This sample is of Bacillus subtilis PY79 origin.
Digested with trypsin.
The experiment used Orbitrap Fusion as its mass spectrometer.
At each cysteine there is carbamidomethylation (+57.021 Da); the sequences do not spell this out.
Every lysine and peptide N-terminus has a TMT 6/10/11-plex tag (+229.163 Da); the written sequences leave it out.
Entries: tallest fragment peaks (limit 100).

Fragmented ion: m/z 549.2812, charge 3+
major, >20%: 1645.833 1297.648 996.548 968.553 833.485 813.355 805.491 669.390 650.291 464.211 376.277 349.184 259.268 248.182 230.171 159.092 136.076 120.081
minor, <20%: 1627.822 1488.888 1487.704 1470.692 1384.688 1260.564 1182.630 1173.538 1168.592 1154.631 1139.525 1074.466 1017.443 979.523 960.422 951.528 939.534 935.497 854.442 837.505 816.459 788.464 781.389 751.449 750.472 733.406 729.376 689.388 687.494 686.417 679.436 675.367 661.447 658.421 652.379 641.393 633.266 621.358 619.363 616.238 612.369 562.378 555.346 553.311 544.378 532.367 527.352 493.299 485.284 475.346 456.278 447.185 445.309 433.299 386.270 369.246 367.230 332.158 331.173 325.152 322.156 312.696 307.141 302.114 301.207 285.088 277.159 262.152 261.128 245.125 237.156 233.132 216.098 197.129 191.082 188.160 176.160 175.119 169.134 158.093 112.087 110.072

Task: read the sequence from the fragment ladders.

With m/z 549.2812 and charge 3+, the precursor has a neutral mass of 1644.822 Da.

y ladder from the C-terminus, baseline water + proton = 19.018:
y1 175.119: +156.101 = R
y2 262.152: +87.033 = S
y3 349.184: +87.032 = S
y4 464.211: +115.027 = D
y5 650.291: +186.080 = W
y6 813.355: +163.064 = Y
y7 960.422: +147.067 = F
y8 1017.443: +57.021 = G
y9 1074.466: +57.023 = G
y10 1173.538: +99.072 = V
y11 1260.564: +87.026 = S
MH+ exceeds the last y ion by 385.27, corresponding to R with the terminal +229.16

b series, read from the N-terminus, beginning at a proton (1.007):
b1 386.270: +385.263 = R with the terminal +229.16
b? 686.417: +300.147 = an unresolved gap
b? 833.485: +147.068 = F
b? 996.548: +163.063 = Y
b? 1182.630: +186.082 = W
b? 1297.648: +115.018 = D
b? 1384.688: +87.040 = S
End of the b ladder to MH+ - H2O: 243.13 = a gap that could be R + S

The peptide assignment is RSVGGFYWDSSR, for which the calculated mass is 1644.821 Da.

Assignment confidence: 99%
Fragment assignments: 175.119 = y1; 262.152 = y2; 349.184 = y3; 464.211 = y4; 650.291 = y5; 813.355 = y6; 960.422 = y7; 1017.443 = y8; 1074.466 = y9; 1173.538 = y10; 1260.564 = y11; 386.270 = b1; 237.156 = b2(2+); 686.417 = b5; 833.485 = b6; 996.548 = b7; 1182.630 = b8; 1297.648 = b9; 1384.688 = b10; 158.093 = y1-NH3; 245.125 = y2-NH3; 331.173 = y3-H2O; 332.158 = y3-NH3; 447.185 = y4-NH3; 633.266 = y5-NH3; 456.278 = b2-NH3; 555.346 = b3-NH3; 612.369 = b4-NH3; 669.390 = b5-NH3; 816.459 = b6-NH3; 979.523 = b7-NH3; 445.309 = a2; 544.378 = a3; 658.421 = a5; 805.491 = a6; 968.553 = a7; 1154.631 = a8; 1645.833 = p; 302.114 = internal-WD; 112.087 = imm. R-NH3; 120.081 = imm. F; 136.076 = imm. Y; 159.092 = imm. W; 230.171 = intact tag